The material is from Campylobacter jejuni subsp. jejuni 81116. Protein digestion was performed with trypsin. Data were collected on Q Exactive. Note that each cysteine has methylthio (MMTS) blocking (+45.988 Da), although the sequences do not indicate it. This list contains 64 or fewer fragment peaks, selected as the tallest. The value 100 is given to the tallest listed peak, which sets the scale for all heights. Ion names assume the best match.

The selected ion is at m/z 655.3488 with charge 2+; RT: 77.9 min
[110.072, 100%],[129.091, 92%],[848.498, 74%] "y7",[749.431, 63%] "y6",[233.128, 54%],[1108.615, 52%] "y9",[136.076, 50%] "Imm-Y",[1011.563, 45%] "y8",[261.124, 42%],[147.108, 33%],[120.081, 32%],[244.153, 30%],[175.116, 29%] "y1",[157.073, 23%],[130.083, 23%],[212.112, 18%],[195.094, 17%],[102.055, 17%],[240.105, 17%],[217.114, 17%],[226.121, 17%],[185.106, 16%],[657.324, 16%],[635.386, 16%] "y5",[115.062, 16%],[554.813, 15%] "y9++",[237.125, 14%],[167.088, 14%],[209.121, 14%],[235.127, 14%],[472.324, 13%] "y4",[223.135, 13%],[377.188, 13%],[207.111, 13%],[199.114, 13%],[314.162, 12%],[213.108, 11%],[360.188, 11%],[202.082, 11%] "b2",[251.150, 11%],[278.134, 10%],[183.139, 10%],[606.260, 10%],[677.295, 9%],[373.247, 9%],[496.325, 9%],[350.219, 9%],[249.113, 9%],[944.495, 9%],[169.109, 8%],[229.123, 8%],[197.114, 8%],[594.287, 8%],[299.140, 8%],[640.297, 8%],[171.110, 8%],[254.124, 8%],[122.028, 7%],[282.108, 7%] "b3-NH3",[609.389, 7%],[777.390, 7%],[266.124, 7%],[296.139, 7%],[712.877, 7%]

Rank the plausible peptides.
- NSPYVNYVVVR | 99%

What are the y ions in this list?
y1, y4, y5, y6, y7, y8 and y9.

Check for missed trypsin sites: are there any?
Missed sites: 0.